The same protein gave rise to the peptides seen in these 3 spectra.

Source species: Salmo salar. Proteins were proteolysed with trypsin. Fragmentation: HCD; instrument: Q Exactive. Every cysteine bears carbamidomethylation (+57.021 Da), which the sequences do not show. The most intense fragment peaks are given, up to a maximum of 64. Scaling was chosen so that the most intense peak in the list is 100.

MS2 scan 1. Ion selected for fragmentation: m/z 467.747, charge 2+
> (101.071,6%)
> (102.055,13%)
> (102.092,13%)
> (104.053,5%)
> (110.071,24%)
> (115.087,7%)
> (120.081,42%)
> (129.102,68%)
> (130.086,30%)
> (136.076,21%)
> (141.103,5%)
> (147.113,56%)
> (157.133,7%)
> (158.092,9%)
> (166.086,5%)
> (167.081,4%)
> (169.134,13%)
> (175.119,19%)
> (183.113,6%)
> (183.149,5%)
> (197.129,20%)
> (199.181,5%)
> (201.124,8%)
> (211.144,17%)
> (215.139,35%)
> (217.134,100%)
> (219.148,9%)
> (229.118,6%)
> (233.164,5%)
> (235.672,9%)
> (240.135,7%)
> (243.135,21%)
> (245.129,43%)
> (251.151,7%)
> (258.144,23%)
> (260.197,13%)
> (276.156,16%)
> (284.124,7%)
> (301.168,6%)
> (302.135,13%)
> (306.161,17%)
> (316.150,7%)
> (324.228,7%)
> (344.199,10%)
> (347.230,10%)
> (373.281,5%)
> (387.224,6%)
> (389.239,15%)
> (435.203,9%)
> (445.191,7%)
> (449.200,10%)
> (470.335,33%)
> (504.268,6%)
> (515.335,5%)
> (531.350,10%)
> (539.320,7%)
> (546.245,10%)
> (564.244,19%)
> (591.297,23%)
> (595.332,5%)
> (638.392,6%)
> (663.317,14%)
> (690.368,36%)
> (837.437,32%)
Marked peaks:
y1 147.113
y2 276.156
y3 389.239
y4 504.268
y5 591.297
y6 690.368
y7 837.437
b2 245.129
b3 344.199
y1-H2O 129.102
y1-NH3 130.086
y2-H2O 258.144
a2 217.134
int DI-CO 201.124
int IE-CO 215.139
int DI 229.118
int IE 243.135
int VSD-H2O 284.124
int VSD 302.135
int SDI 316.150
int SDIE 445.191
imm. E 102.055
imm. F 120.081
Rank 1: PFVSDIEK (confidence 0.99)

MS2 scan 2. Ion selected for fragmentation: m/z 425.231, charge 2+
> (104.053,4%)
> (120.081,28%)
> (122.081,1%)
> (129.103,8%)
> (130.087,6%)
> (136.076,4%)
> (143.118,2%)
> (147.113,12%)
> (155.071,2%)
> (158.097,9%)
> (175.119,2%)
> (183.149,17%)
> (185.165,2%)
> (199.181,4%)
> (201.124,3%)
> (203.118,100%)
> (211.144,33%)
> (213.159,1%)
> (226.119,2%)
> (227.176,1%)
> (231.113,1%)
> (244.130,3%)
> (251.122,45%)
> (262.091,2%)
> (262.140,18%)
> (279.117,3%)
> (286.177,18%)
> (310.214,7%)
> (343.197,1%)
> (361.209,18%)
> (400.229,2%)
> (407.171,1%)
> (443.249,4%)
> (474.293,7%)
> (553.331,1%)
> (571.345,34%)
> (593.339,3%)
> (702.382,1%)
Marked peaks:
y1 147.113
y2 262.140
y3 361.209
y4 474.293
y5 571.345
y5++ 286.177
y6 702.382
b2 279.117
y1-H2O 129.103
y1-NH3 130.087
y2-H2O 244.130
y3-H2O 343.197
y5-H2O 553.331
a2 251.122
int PL-CO 183.149
int LV-CO 185.165
int PL 211.144
int LV 213.159
int PLV 310.214
imm. M 104.053
imm. F 120.081
Rank 1: FMPLVDK (confidence 0.99)

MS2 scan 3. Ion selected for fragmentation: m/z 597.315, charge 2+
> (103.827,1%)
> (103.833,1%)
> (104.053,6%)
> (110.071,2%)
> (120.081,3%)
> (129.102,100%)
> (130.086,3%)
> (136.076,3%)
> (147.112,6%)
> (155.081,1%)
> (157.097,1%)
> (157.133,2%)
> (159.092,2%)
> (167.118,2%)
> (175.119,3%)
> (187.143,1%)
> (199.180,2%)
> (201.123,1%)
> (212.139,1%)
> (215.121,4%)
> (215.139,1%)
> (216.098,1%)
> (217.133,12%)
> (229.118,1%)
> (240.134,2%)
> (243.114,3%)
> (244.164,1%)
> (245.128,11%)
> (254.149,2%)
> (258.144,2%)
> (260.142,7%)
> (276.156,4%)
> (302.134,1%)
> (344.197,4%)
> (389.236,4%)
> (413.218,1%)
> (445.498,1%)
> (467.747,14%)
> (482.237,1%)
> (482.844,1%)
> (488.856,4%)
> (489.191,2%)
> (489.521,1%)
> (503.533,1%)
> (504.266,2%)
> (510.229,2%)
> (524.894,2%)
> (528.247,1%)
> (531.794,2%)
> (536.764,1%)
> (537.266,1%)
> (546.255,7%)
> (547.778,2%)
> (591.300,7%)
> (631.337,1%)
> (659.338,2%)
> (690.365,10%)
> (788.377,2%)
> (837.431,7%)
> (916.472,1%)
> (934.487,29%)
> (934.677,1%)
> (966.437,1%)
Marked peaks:
y1 147.112
y2 276.156
y3 389.236
y5 591.300
y7 837.431
y8 934.487
y8++ 467.747
y9++ 531.794
b2 260.142
b4 504.266
b6 690.365
y1-H2O 129.102
y1-NH3 130.086
y2-H2O 258.144
y8-H2O 916.472
b2-NH3 243.114
int VSD 302.134
int PFV 344.197
int PFVSD 546.255
int PFVSDI 659.338
imm. M 104.053
imm. F 120.081
Rank 1: MKPFVSDIEK (confidence 0.99)

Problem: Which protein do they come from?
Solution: Type-4 ice-structuring protein LS-12 (AFP4, B5XDA4).

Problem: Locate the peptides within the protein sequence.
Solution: MKPFVSDIEK (83-92), PFVSDIEK (85-92), FMPLVDK (105-111).

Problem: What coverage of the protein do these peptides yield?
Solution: They cover 17 of 145 residues (12%).